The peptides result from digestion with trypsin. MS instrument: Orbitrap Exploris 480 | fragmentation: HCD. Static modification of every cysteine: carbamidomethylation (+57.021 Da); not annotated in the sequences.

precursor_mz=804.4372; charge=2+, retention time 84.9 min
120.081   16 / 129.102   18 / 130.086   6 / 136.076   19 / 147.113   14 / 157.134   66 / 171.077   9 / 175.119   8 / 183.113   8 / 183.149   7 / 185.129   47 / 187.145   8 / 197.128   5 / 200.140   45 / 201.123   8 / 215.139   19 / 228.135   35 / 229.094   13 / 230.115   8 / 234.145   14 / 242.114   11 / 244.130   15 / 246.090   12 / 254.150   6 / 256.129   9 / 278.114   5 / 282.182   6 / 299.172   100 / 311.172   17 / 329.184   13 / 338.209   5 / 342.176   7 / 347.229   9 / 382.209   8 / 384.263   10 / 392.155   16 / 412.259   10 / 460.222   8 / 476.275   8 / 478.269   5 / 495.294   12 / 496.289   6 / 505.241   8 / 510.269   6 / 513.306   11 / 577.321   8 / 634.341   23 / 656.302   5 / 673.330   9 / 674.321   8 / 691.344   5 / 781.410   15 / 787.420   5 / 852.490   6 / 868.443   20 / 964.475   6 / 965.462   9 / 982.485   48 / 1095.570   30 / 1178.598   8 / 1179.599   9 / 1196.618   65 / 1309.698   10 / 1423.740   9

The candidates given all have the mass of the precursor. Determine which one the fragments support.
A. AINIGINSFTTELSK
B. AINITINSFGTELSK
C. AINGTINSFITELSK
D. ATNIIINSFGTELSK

Answer: B

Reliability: 0.99
Explained peaks: 299.172: b3; 157.134: a2; 1196.618: y11; 982.485: y9; 185.129: b2; 200.140: int IN-CO; 228.135: int IN; 1095.570: y10; 634.341: y6; 868.443: y8; 215.139: int IT; 129.102: y1-H2O; 311.172: int NIT-H2O; 120.081: immonium F; 781.410: y7; 234.145: y2; 147.113: y1; 329.184: int NIT; 495.294: b5-H2O; 513.306: b5; 384.263: a4; 1309.698: y12; 412.259: b4; 1423.740: y13; 1179.599: y11-NH3; 965.462: y9-NH3; 347.229: y3; 476.275: y4; 1178.598: y11-H2O; 577.321: y5; 183.113: int LS-H2O; 187.145: int IT-CO; 201.123: int LS; 130.086: y1-NH3; 964.475: y9-H2O; 197.128: int IT-H2O